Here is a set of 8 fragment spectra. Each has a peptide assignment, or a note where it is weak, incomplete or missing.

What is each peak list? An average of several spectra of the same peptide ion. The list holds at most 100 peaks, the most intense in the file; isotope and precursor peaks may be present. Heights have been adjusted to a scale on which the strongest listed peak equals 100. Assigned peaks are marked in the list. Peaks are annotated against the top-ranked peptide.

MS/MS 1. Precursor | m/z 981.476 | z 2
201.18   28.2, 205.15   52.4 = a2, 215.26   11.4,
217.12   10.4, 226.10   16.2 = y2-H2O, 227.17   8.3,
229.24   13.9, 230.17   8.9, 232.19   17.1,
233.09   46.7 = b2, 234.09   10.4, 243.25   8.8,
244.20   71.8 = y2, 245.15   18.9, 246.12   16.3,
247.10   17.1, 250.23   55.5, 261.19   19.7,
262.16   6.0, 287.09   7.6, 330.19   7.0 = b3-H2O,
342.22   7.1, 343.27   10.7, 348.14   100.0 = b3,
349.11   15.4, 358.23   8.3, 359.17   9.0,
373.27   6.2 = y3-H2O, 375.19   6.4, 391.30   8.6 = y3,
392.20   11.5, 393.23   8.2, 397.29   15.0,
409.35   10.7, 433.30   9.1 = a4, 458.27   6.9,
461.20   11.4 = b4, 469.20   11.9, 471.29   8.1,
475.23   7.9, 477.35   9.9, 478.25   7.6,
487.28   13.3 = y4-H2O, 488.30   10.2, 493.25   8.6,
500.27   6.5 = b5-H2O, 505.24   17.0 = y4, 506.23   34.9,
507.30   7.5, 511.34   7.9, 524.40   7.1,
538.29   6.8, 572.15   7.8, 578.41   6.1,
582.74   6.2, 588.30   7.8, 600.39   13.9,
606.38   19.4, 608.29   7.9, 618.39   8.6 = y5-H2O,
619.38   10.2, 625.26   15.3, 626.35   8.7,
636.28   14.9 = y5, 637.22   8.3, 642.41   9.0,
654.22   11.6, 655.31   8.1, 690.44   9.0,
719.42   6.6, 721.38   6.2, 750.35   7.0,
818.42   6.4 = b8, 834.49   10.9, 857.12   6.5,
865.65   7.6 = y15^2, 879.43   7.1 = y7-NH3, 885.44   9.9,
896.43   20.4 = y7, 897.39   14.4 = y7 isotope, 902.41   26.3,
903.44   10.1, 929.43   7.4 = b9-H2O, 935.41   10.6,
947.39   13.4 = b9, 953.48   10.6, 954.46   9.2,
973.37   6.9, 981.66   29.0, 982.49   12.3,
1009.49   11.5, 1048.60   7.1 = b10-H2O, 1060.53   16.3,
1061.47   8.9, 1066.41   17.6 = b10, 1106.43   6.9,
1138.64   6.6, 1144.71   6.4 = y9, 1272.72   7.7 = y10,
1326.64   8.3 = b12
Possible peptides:
#1 TMDIGGDKEL[Label:13C(6)]PYMNFPK, 99%
Modifications: a heavy SILAC label on L10; Explained intensity: 37%; Source protein: Phosphoenolpyruvate-protein phosphotransferase (ptsI, P08839); Species: Escherichia coli

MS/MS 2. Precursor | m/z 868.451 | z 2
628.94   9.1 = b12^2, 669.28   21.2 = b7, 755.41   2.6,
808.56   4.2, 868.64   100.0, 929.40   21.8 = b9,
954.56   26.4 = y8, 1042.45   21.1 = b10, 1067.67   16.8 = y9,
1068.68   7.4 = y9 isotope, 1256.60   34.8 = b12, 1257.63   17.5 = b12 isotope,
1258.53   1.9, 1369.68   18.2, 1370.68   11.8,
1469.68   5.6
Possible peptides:
#1 SGGTDNHLFLVDL[Label:13C(6)]VDK, 90%
Modifications: a heavy SILAC label on L13; Explained intensity: 55%; Source protein: Serine hydroxymethyltransferase (glyA, P0A825); Species: Escherichia coli

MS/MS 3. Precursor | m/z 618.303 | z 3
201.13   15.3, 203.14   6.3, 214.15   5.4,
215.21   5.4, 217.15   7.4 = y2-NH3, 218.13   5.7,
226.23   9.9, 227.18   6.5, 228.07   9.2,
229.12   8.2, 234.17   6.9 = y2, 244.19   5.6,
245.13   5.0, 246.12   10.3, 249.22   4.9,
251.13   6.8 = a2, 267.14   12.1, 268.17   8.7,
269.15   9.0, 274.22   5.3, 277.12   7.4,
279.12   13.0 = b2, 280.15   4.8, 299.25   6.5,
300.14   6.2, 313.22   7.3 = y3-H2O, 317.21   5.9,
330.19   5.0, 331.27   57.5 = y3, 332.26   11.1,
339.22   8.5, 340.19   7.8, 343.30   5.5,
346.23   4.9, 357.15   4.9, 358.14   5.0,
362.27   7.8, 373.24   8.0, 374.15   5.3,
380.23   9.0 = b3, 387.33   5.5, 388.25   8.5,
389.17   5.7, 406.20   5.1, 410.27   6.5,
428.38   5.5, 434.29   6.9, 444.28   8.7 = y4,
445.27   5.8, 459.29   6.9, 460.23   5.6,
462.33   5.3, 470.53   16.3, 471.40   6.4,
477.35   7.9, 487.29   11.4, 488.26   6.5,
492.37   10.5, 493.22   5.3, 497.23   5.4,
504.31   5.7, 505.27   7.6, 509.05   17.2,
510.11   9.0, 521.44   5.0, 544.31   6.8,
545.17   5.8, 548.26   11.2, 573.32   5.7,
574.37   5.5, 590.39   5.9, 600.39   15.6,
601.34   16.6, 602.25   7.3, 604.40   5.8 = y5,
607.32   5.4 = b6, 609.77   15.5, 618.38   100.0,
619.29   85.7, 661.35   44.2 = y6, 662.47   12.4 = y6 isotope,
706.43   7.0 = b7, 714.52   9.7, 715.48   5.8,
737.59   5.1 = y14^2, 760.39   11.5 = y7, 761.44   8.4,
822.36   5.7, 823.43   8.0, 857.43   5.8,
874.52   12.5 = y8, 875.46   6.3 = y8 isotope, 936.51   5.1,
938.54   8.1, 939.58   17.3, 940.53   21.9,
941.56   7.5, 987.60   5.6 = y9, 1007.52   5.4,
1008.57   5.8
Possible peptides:
#1 YN[Deamidated]TLGGVC[Carbamidomethyl]LNVGC[Carbamidomethyl]IPSK, 99%
Modifications: deamidation on N2, carbamidomethylation on C8 and carbamidomethylation on C13; Explained intensity: 22%; Source protein: Dihydrolipoyl dehydrogenase (lpdA, P0A9P0); Species: Escherichia coli

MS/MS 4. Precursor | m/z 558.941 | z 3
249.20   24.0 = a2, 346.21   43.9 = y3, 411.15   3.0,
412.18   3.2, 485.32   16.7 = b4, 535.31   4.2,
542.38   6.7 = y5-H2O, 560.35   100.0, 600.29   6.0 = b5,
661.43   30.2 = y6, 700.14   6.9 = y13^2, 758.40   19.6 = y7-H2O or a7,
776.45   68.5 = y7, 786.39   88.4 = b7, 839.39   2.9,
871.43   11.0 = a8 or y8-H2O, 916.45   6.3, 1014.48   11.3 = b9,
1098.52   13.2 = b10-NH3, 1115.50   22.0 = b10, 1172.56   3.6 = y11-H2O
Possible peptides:
#1 YLAHN[Deamidated]GEIN[Deamidated]TITGNR, 99%
Modifications: deamidation on N5 and deamidation on N9; Explained intensity: 76%; Source protein: Glutamate synthase [NADPH] large chain (gltB, P09831); Species: Escherichia coli

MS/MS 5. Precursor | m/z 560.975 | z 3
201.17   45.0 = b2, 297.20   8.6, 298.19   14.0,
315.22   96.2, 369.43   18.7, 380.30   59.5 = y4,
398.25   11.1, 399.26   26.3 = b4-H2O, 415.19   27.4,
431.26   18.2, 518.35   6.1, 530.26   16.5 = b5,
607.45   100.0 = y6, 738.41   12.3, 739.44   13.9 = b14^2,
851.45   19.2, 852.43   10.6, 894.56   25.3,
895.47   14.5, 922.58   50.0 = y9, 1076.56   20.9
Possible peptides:
#1 SISEITQDSLVQGL[Label:13C(6)]GK, 90%
Modifications: a heavy SILAC label on L14; Explained intensity: 51%; Source protein: L-lactate dehydrogenase (lldD, P33232); Species: Escherichia coli

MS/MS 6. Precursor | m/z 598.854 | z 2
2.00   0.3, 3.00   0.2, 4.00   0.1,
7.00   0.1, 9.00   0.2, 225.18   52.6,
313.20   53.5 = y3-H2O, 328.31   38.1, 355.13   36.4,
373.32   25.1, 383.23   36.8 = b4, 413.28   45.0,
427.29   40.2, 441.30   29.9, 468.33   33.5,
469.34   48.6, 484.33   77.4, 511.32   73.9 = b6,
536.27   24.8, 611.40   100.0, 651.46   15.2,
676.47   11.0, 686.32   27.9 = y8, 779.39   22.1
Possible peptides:
#1 VAVLGAAGGIGQAL, 60%

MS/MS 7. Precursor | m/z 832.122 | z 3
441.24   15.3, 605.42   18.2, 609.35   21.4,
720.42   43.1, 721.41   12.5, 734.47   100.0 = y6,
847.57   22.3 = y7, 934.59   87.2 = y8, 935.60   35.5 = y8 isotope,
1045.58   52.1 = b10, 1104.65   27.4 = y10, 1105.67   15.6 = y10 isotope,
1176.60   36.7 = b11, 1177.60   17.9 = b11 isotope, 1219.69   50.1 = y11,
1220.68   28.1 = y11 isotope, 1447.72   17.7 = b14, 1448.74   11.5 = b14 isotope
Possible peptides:
#1 SKGNVIDPL[Label:13C(6)]DMVDGISLPELL[Label:13C(6)]EK, 90%
Modifications: a heavy SILAC label on L9 and a heavy SILAC label on L21; Explained intensity: 82%; Source protein: Valine--tRNA ligase (valS, P07118); Species: Escherichia coli

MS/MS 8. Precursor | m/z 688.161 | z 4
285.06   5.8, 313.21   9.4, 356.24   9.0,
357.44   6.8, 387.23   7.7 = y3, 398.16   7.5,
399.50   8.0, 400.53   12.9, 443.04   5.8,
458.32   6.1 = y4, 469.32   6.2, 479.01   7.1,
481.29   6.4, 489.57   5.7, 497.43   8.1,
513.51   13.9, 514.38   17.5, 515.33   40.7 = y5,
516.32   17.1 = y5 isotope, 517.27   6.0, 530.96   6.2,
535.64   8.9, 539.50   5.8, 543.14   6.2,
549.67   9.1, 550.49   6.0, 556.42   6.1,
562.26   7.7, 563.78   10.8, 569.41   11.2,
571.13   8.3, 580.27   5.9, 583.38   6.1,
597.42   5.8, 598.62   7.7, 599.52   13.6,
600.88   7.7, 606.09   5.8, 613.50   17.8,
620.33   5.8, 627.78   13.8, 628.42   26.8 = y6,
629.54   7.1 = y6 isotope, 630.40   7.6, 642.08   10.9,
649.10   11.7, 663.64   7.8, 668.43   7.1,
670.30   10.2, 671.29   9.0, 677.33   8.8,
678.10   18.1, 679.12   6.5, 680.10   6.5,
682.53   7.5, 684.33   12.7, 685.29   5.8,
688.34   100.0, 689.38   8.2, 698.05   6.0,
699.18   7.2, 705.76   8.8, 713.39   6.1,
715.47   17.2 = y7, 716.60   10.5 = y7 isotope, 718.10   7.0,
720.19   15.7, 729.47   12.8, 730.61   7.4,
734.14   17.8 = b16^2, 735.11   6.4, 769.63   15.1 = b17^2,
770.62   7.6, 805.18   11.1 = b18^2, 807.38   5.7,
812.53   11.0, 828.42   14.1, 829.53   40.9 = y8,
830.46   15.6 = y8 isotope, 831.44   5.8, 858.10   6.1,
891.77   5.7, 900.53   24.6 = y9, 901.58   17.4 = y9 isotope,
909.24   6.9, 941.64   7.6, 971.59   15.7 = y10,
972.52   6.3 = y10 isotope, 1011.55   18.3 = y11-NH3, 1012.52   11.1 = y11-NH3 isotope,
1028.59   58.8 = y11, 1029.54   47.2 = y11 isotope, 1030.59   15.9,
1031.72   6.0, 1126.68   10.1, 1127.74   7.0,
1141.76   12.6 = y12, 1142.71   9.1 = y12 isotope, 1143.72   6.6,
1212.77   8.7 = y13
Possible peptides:
#1 VPPAKVMVIGAGVAGL[Label:13C(6)]AAIGAANSLGAIVR, 90%
Modifications: a heavy SILAC label on L16; Explained intensity: 38%; Source protein: NAD(P) transhydrogenase subunit alpha (pntA, P07001); Species: Escherichia coli

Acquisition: In terms of species, the sample is from Escherichia coli. Fragmented using HCD. MS2 resolution: low (0.5 m/z tolerance).